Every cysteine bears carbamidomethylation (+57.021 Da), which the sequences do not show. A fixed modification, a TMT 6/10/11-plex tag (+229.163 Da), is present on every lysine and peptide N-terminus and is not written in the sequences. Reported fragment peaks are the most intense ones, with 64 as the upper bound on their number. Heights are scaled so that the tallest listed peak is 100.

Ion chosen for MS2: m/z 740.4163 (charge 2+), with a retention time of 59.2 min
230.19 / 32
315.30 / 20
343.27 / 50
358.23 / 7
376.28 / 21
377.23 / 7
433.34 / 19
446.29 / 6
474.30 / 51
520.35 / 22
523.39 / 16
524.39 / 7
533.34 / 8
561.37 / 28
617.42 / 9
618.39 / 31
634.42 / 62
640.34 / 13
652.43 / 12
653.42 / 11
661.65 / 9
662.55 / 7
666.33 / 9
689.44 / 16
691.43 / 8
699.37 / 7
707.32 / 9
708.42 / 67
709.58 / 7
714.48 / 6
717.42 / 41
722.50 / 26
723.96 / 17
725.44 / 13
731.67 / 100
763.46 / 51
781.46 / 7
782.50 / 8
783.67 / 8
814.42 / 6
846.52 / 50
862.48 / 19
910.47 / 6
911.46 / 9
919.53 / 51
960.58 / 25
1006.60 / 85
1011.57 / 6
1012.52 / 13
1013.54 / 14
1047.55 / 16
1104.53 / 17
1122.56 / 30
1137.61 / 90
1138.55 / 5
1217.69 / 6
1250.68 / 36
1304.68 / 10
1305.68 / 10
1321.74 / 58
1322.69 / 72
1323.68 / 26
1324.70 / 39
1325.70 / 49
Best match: LMSGVENSGK
Estimated probability: 0.99
Could also be: none
PTMs: only the fixed ones
Molecular formula: C57[13C]8H112N14[15N]2O20S
Calculated mass: 1478.8169 Da
Error: +0.8 ppm
Intensity explained: 57%
Bond coverage: 9 of 9
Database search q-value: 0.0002
Protein: Activating signal cointegrator 1 (TRIP4, Q15650)
Protein positions: 230-239
Taxon: Homo sapiens
Neutral mass: 1478.818 Da
Order taken from the database: none
Annotation: [(731.67, "p-H2O^2"), (1137.61, "y9"), (1006.60, "y8"), (634.42, "y4"), (919.53, "y7"), (474.30, "b2"), (763.46, "y5"), (846.52, "b6"), (343.27, "b1"), (717.42, "b5"), (618.39, "b4"), (561.37, "b3"), (960.58, "b7"), (520.35, "y3"), (376.28, "y1"), (315.30, "a1"), (433.34, "y2"), (862.48, "y6"), (1104.53, "b9"), (1047.55, "b8"), (689.44, "a5"), (617.42, "y4-NH3"), (533.34, "a3"), (699.37, "b5-H2O"), (377.23, "y1 M+1"), (358.23, "y1-H2O"), (446.29, "a2"), (1138.55, "y9 M+1")]

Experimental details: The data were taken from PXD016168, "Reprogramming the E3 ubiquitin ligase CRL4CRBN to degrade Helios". The sample was sourced from Homo sapiens. The sample: run type: fraction series; strain: Jurkat; material: cells; health: T-cell acute lymphoblastic leukemia cell line; time: 4 hours; tmt channels: vehicle (DMSO) x3, ALV1 1 µM, ALV2 1 µM; fraction: 7. Protein cleavage by trypsin. Which instrument and fragmentation? Orbitrap Fusion Lumos and CID. Fragment m/z values are accurate only to about 0.5.